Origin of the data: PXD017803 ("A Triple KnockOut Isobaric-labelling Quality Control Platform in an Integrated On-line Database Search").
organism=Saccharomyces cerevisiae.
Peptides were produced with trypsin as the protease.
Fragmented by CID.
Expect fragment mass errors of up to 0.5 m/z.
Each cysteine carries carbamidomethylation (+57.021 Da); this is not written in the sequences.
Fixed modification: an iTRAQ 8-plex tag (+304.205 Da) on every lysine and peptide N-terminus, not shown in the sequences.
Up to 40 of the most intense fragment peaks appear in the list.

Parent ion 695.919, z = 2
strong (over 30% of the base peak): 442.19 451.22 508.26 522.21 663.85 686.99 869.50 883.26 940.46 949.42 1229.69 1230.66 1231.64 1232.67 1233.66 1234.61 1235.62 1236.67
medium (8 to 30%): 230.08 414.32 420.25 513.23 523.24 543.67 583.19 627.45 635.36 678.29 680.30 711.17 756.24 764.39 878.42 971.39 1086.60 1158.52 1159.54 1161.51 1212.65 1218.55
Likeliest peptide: HANELAK (99%)
Modifications: only the fixed ones
Chemical formula: C47[13C]14H103N17[15N]2O17
Theoretical neutral mass: 1389.8190 Da
Intensity explained: 32%
Cleavages seen: 6 of 6
Species: Saccharomyces cerevisiae
Measured neutral mass: 1389.823 Da
Peaks accounted for: 451.22 = y1, 522.21 = y2, 635.36 = y3, 764.39 = y4, 878.42 = y5, 949.42 = y6, 442.19 = b1, 513.23 = b2, 627.45 = b3, 756.24 = b4, 869.50 = b5, 940.46 = b6, 414.32 = a1, 686.99 = parent-H2O 2+